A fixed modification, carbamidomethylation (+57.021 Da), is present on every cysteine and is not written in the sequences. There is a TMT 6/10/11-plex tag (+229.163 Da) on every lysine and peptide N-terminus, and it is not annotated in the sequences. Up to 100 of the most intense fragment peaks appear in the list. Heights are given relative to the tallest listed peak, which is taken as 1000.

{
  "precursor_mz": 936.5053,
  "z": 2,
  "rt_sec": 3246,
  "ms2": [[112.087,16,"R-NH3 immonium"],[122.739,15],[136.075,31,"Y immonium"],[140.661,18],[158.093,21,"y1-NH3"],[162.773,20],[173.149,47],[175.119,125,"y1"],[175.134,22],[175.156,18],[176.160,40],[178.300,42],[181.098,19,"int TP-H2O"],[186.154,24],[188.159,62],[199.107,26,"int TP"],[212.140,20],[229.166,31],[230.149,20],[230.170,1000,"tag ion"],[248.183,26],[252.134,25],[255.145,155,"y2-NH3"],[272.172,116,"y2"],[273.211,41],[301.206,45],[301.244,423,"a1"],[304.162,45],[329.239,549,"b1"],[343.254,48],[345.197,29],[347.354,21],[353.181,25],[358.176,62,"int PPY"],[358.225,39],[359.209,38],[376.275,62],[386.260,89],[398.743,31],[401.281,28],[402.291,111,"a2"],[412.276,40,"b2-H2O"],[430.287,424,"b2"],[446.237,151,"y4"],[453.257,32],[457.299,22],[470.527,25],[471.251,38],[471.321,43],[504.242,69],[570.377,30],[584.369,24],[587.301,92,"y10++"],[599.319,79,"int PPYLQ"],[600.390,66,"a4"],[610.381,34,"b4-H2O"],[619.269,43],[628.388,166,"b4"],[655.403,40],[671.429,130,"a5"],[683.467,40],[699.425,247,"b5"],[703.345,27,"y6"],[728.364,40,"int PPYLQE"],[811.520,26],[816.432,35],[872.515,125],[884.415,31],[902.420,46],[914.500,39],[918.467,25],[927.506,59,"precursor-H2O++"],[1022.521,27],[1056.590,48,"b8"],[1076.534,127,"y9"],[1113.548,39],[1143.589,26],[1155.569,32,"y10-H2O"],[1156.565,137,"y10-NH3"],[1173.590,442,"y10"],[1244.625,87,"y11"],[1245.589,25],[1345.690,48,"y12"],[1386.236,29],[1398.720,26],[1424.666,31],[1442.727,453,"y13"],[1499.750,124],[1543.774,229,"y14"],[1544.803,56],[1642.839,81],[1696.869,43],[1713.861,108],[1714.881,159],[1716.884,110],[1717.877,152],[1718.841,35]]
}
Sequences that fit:
1) VTPTAPPYLQESSPR (99%)
Formula: C81[13C]4H135N20[15N]O26; Precursor mass error: -1.7 ppm; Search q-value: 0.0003; Neutral mass: 1870.996 Da; Termini: one end was not made by the enzyme; Order taken from the database: P7-Y8, Q10-E11

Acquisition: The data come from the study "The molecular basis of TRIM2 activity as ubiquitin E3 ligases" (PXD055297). Species in the dataset: Homo sapiens and Mus musculus. The sample: method: TMT isobaric labelling, high pH reversed-phase fractionation, nanoLC-MS/MS DDA; fraction: fraction 10. Cleaved with trypsin. Fragmentation | HCD.